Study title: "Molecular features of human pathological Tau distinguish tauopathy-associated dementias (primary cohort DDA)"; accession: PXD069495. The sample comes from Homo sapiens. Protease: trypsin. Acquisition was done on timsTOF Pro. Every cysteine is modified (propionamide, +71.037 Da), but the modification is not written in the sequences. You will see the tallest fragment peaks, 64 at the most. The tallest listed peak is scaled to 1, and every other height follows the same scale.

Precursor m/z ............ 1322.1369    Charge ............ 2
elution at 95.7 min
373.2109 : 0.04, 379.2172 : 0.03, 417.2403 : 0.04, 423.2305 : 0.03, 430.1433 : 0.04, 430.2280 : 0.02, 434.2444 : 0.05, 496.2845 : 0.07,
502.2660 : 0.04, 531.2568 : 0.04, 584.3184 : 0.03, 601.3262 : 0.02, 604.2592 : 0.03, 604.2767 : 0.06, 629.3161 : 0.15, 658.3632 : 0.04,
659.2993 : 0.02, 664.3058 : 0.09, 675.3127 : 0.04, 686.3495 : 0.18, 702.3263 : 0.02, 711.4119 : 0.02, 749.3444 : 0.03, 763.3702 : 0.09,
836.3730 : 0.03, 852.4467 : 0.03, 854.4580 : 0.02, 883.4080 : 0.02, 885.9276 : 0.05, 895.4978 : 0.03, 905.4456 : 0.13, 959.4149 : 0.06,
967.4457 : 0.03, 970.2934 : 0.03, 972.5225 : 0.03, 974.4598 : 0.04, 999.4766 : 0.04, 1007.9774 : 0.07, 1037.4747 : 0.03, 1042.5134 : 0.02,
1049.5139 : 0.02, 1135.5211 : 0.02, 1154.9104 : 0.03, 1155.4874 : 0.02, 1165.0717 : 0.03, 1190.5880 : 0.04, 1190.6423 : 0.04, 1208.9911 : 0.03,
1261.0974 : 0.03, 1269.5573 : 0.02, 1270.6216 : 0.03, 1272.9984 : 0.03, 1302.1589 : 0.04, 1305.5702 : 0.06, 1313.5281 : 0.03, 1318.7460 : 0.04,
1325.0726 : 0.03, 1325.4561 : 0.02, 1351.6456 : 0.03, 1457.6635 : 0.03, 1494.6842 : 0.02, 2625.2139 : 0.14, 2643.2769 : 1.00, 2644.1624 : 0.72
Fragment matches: 664.3058 -> y5; 763.3702 -> y6; 905.4456 -> y8; 885.9276 -> y15^2; 1007.9774 -> y17^2; 629.3161 -> b6; 999.4766 -> y17-17^2; 2643.2769 -> prec
First choice: DSLVDVPFPNSYQYIAAVDYNPR (confidence 60%)
Observed mass: 2642.259 Da